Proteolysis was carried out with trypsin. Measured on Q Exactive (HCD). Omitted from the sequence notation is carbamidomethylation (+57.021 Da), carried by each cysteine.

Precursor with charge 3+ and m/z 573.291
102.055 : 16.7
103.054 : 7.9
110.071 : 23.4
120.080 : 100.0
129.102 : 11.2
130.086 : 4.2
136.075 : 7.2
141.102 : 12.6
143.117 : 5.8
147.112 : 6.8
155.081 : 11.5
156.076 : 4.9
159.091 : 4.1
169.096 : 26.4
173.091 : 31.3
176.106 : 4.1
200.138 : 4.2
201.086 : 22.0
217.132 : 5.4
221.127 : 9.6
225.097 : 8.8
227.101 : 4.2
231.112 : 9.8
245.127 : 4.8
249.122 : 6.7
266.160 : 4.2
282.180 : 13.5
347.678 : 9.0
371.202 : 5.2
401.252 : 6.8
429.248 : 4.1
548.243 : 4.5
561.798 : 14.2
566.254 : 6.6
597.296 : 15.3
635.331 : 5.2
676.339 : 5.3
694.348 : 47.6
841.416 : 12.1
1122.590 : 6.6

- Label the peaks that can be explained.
  120.08  immonium F
694.35  y6
173.09  a2
169.10  internal-PA
110.07  immonium H
201.09  b2
102.06  immonium E
597.30  y5
561.80  y10 2+
282.18  internal-PAL
141.10  internal-PA-CO
841.42  y7
129.10  y1-H2O
231.11  internal-FT-H2O
221.13  internal-FT-CO
347.68  y6 2+
225.10  internal-SH
147.11  y1
249.12  internal-FT
1122.59  y10
217.13  internal-FP-CO
676.34  y6-H2O
371.20  y3
635.33  y11 2+
245.13  internal-FP
548.24  internal-PPESH
130.09  y1-NH3
227.10  internal-PE
266.16  y2-H2O
429.25  internal-FPAL

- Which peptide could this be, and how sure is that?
  AEFTFPALFPPESHK
Assignment confidence: 99%